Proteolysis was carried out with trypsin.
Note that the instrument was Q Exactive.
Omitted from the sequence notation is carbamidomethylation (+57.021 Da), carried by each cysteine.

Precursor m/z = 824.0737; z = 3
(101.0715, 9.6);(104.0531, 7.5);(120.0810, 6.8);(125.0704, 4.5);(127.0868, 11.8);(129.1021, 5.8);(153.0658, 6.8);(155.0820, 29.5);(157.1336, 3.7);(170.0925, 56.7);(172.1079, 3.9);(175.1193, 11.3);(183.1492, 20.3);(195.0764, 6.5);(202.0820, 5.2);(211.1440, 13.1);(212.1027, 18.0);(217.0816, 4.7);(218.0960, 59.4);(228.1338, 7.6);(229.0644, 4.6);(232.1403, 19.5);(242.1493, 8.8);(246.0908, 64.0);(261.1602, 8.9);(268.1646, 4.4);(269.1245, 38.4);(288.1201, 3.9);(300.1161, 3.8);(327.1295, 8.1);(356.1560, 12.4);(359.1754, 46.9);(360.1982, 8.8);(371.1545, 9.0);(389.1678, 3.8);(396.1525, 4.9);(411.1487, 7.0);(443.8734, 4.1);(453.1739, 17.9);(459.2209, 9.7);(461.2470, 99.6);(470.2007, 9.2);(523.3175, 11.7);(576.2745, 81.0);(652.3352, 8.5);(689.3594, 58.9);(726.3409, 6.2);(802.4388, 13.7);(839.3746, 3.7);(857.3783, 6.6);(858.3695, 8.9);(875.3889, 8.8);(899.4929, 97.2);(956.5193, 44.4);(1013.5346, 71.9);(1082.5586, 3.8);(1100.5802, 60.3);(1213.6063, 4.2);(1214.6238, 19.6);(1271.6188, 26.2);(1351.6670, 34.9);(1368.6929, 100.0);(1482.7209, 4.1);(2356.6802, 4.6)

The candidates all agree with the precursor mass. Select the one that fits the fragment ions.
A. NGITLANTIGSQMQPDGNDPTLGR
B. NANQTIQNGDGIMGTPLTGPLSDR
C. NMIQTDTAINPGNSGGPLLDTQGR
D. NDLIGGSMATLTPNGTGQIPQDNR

C: NMIQTDTAINPGNSGGPLLDTQGR.

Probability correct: 99%
Peaks accounted for: 101.0715 imm Q; 104.0531 imm M; 127.0868 int(PG-CO); 155.0820 int(PG); 175.1193 y1; 183.1492 int(PL-CO); 202.0820 int(NS); 211.1440 int(PL); 212.1027 int(NP); 217.0816 int(TD); 218.0960 a2; 228.1338 int(IN); 229.0644 b2-NH3; 232.1403 y2; 242.1493 int(IQ); 246.0908 b2; 268.1646 int(GPL); 269.1245 int(NPG); 288.1201 int(DTA); 356.1560 int(PGNS); 359.1754 b3; 360.1982 y3; 389.1678 int(TDTA); 461.2470 y4; 470.2007 b4-NH3; 576.2745 y5; 689.3594 y6; 802.4388 y7; 857.3783 b8-H2O; 858.3695 b8-NH3; 875.3889 b8; 899.4929 y8; 956.5193 y9; 1013.5346 y10; 1082.5586 y11-H2O; 1100.5802 y11; 1214.6238 y12; 1271.6188 y13; 1351.6670 y14-NH3; 1368.6929 y14; 1482.7209 y15